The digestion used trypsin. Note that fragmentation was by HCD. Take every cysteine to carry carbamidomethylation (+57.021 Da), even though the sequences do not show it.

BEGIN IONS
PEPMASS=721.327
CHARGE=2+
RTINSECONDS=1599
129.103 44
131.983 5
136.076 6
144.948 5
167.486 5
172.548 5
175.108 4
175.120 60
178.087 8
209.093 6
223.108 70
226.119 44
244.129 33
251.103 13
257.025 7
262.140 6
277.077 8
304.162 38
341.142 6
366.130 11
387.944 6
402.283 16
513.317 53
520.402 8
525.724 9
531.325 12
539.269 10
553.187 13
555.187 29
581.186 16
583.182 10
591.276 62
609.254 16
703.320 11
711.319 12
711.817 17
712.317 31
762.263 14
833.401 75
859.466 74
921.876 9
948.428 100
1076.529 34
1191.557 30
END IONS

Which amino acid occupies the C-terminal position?
R = arginine.

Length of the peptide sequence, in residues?
Peptide length = 12 residues.

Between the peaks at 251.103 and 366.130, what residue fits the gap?
It works out to 115.027, which fits asparagine (N) with deamidation (residue mass 115.027).

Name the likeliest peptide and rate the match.
SYN(deam)KDLESAEER
How sure: near certain

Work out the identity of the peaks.
136.076 [imm. Y], 175.120 [y1], 223.108 [a2], 244.129 [internal N(deam)K], 251.103 [b2], 304.162 [y2], 366.130 [b3], 591.276 [y5], 609.254 [b5], 712.317 [prec-H2O²⁺], 833.401 [y7], 948.428 [y8], 1076.529 [y9], 1191.557 [y10]

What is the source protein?
26S proteasome non-ATPase regulatory subunit 3 (PSMD3, O43242), residues 500 to 511.

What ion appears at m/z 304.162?
That peak, m/z 304.162, is y2: the last 2 residues (ER), charge 1+.

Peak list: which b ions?
b2, b3 and b5.